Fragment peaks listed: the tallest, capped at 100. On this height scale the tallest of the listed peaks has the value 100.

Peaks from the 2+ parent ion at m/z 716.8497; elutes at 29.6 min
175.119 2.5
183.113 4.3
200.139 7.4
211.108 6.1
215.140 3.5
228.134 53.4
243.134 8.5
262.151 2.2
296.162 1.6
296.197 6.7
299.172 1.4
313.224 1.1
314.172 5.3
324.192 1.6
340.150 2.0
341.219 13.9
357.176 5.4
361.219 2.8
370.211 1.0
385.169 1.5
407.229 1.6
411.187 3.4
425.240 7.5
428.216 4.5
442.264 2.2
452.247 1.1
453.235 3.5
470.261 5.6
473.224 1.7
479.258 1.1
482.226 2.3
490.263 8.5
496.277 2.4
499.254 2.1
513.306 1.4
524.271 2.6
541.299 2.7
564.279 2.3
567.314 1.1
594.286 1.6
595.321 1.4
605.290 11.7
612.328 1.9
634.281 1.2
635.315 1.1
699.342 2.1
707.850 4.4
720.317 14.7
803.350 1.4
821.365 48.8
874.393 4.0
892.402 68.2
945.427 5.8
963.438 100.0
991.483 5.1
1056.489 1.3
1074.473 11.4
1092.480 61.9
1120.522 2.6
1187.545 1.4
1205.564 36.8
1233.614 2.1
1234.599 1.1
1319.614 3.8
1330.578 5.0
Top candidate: LNLEAATDDEVSR (99%)
Molecular formula: C58H97N17O25 | Monoisotopic mass: 1431.6842 Da | Precursor error: +0.5 ppm | Intensity explained: 90% | Backbone bonds with an ion: 12 of 12 | Protein's organism: Ferrimicrobium acidiphilum | Measured neutral mass: 1431.685 Da | Order not fixed by the main ion series: none
Annotation: y1 (175.119), y2 (262.151), y3 (361.219), y4 (490.263), y5 (605.290), y6 (720.317), y7 (821.365), y7^2+ (411.187), y8 (892.402), y9 (963.438), y9^2+ (482.226), y10 (1092.480), y11 (1205.564), y12 (1319.614), b2 (228.134), b3 (341.219), b4 (470.261), b5 (541.299), y7-H2O (803.350), y8-H2O (874.393), y9-H2O (945.427), y10-H2O (1074.473), y11-H2O (1187.545), y11-H2O^2+ (594.286), b2-NH3 (211.108), b3-NH3 (324.192), b4-H2O (452.247), b4-NH3 (453.235), b5-NH3 (524.271), a2 (200.139), a3 (313.224), a4 (442.264), a5 (513.306), precursor-H2O^2+ (707.850), internal LE-CO (215.140), internal LE (243.134), internal LEA-H2O (296.162), internal LEA (314.172), internal NLE (357.176), internal NLEA (428.216)
Apparently also in the isolation window: QALEGGELAPEYR, charge 2, m/z 716.86; its peaks: b5 (499.254), y4 (564.279), y5 (635.315), y9 (991.483), y10 (1120.522), y11 (1233.614)

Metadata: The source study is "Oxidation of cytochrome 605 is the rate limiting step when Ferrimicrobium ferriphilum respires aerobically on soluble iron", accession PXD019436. The sample derives from Ferrimicrobium acidiphilum DSM 19497. Conditions of this sample: strain: DSM 19497; material: cells. The peptides result from digestion with trypsin. Note that the data were acquired on Orbitrap Fusion with HCD fragmentation.